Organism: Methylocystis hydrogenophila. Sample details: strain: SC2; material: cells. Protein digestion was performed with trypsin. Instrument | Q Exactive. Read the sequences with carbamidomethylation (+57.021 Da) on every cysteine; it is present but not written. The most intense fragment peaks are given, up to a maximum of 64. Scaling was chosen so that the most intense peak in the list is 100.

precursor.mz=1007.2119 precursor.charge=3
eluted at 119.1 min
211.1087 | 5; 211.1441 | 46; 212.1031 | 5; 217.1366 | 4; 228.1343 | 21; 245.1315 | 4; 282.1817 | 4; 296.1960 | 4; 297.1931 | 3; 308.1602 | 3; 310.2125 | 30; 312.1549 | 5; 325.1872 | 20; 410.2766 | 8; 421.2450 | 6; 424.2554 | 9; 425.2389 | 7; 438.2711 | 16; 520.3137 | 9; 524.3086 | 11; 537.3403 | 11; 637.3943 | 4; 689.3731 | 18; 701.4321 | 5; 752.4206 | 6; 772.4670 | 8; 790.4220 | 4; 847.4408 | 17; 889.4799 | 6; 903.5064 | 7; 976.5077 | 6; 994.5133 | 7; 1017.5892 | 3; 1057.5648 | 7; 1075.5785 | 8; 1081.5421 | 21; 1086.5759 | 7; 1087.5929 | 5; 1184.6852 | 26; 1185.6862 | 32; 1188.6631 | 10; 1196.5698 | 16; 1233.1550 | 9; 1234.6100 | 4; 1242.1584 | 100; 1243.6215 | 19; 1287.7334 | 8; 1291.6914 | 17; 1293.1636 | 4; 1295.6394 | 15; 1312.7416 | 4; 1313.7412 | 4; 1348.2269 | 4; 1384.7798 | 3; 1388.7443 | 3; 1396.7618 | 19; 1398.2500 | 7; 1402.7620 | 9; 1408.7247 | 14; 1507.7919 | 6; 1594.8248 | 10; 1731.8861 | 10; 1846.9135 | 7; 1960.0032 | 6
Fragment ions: 689.3731 (y_6); 790.4220 (y_7 +T); 847.4408 (y_8 +G); 994.5133 (y_9 +F); 1081.5421 (y_10 +S); 1196.5698 (y_11 +D); 1295.6394 (y_12 +V); 1408.7247 (y_13 +I); 1507.7919 (y_14 +V); 1594.8248 (y_15 +S); 1731.8861 (y_16 +H); 1846.9135 (y_17 +D); 1960.0032 (y_18 +I); 1086.5759 (y_20++ +LV); 1242.1584 (y_23++ +PVD); 1291.6914 (y_24++ +V); 1348.2269 (y_25++ +L); 1396.7618 (y_26++ +P); 228.1343 (b_2 +IN); 325.1872 (b_3 +P); 438.2711 (b_4 +L); 537.3403 (b_5 +V); 976.5077 (y_9-H2O); 1233.1550 (y_23-H2O++); 211.1087 (b_2-NH3); 308.1602 (b_3-NH3); 421.2450 (b_4-NH3); 520.3137 (b_5-NH3); 297.1931 (a_3); 410.2766 (a_4); 211.1441 (PL internal); 212.1031 (NP internal); 296.1960 (VPV internal); 310.2125 (PLV internal); 312.1549 (PVD internal); 424.2554 (NPLV internal); 425.2389 (PVDL internal); 524.3086 (PVDLV internal); 637.3943 (PVDLVI internal)
Putative peptide: INPLVPVDLVIDHSVIVDSFGTPQAFAR
Confidence: 0.99
Also possible: none
Modifications: none
Precursor mass error: -1.3 ppm
Matched intensity: 73%
Bond coverage: 18 of 27
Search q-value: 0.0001
Precursor neutral mass: 3018.614 Da